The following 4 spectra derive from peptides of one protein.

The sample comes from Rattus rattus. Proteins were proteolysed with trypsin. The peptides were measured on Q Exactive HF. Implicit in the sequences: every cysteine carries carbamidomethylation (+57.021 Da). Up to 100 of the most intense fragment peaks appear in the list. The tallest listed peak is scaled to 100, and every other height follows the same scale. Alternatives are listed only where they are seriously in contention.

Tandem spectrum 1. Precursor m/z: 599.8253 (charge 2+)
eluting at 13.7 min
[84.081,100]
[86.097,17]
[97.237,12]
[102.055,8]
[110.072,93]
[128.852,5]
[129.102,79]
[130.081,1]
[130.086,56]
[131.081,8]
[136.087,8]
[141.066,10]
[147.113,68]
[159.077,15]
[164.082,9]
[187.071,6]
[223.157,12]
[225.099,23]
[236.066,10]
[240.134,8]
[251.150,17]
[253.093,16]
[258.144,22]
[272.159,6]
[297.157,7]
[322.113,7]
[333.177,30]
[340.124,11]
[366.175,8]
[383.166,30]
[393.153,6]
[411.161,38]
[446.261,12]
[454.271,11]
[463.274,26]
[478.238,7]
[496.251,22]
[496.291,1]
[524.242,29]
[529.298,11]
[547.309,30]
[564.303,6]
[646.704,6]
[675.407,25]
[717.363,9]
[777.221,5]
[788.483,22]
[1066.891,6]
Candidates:
  ASDHLKTLGEK, 99%
What each peak is: imm(K-NH3) (84.081); imm(L/I) (86.097); imm(E) (102.055); imm(H) (110.072); y1-H2O (129.102); y1-NH3 (130.086); a2 (131.081); b2-H2O (141.066); y1 (147.113); b2 (159.077); GE internal (187.071); HL-CO internal (223.157); DH-CO internal (225.099); HL internal (251.150); DH internal (253.093); y2-H2O (258.144); TLG internal (272.159); SDH-H2O internal (322.113); y3 (333.177); SDH internal (340.124); DHL internal (366.175); a4 (383.166); b4-H2O (393.153); b4 (411.161); y4 (446.261); y8-H2O^2+ (454.271); y8^2+ (463.274); a5 (496.251); b5 (524.242); y5-H2O (529.298); y5 (547.309); y10^2+ (564.303); y6 (675.407); y7 (788.483)

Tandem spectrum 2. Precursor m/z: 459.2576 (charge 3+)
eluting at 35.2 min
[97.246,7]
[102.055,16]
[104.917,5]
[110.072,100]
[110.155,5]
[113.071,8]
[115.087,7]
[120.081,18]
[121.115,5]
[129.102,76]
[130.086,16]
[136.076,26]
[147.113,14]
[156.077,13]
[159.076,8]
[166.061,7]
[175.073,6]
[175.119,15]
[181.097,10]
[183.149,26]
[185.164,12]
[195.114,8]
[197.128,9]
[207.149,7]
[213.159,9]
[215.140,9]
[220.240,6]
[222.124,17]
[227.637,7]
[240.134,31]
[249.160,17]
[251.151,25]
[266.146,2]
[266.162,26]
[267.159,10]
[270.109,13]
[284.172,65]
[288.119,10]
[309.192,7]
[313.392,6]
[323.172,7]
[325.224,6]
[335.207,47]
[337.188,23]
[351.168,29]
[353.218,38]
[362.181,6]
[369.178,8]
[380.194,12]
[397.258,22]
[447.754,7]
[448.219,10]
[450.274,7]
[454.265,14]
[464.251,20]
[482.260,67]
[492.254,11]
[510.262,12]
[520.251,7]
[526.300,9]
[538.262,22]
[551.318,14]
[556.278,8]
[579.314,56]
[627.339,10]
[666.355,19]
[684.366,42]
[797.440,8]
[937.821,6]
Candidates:
  [-17.0265]-QKLEPLGTELHK, 99%
What each peak is: imm(E) (102.055); imm(H) (110.072); y1-H2O (129.102); y1-NH3 (130.086); y1 (147.113); GT internal (159.076); b2-H2O (222.124); b2 (240.134); LH internal (251.151); y2-H2O (266.162); GTE-H2O internal (270.109); y2 (284.172); GTE internal (288.119); a3 (325.224); b3-H2O (335.207); b3 (353.218); ELH-H2O internal (362.181); ELH internal (380.194); y3 (397.258); y8^2+ (447.754); a4 (454.265); b4-H2O (464.251); b4 (482.260); y4 (526.300); a5 (551.318); b5 (579.314); y5 (627.339); y6-H2O (666.355); y6 (684.366); y7 (797.440)

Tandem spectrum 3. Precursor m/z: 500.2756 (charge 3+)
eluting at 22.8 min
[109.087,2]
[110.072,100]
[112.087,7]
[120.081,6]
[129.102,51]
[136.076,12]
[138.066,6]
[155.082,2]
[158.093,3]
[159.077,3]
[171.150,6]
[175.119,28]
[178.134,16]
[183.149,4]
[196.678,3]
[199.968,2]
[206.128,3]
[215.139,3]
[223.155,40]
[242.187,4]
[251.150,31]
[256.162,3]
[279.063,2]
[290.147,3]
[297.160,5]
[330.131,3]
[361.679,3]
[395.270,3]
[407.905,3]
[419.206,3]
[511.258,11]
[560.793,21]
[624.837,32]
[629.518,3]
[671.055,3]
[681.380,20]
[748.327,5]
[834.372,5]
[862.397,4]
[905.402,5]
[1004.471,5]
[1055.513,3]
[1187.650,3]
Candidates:
  HLKVVAEEFRDR, 99%
What each peak is: imm(H) (110.072); imm(R-NH3) (112.087); imm(F) (120.081); y1-NH3 (158.093); y1 (175.119); a2 (223.155); LK internal (242.187); b2 (251.150); y2 (290.147); y4^2+ (297.160); AEE internal (330.131); y5^2+ (361.679); FRD internal (419.206); y8^2+ (511.258); y9^2+ (560.793); y10^2+ (624.837); y11^2+ (681.380); y6-NH3 (834.372); y7-NH3 (905.402); y8-NH3 (1004.471)

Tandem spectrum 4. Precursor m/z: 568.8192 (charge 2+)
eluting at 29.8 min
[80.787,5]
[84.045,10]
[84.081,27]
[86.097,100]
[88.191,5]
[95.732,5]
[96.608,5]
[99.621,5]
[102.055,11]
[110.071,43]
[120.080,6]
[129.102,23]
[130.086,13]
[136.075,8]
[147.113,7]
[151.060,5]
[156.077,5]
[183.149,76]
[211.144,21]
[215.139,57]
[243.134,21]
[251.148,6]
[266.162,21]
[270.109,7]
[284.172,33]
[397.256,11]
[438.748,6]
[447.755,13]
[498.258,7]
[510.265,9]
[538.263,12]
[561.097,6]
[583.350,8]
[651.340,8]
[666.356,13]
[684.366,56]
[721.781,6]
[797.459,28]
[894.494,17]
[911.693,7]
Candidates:
  LEPLGTELHK, 99%
What each peak is: imm(E-H2O) (84.045); imm(K-NH3) (84.081); imm(L/I) (86.097); imm(E) (102.055); imm(H) (110.071); y1-H2O (129.102); y1-NH3 (130.086); y1 (147.113); PL-CO internal (183.149); PL internal (211.144); a2 (215.139); b2 (243.134); LH internal (251.148); y2-H2O (266.162); y2 (284.172); y3 (397.256); y8-H2O^2+ (438.748); y8^2+ (447.755); PLGTE internal (498.258); y6-H2O (666.356); y6 (684.366); y7 (797.459); y8 (894.494)

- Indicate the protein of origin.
  Apolipoprotein A-I (Apoa1, P04639, Rattus norvegicus).

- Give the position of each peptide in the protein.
  QKLEPLGTELHK (140-151), LEPLGTELHK (142-151), HLKVVAEEFRDR (159-170), ASDHLKTLGEK (213-223).

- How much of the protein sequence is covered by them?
  14%, that is 35 of 259 residues.